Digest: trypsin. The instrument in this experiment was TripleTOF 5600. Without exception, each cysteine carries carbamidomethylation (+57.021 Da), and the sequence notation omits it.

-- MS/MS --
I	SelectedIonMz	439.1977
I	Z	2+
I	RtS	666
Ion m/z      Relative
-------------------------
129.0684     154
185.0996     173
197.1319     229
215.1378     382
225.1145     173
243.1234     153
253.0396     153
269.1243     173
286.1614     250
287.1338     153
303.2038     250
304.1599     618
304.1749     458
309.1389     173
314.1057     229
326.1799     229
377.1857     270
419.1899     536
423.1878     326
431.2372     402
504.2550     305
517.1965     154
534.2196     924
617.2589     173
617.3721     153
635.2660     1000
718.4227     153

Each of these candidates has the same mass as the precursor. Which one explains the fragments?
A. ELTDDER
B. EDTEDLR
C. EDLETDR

Which one? A, ELTDDER. Matched ions (b and y): 4 for A, 0 for B and 0 for C.

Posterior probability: 98%
Labelled peaks:
304.16  y(2)
419.19  y(3)
534.22  y(4)
635.27  y(5)
287.13  y(2)-NH3
517.20  y(4)-NH3
617.26  y(5)-H2O
215.14  a(2)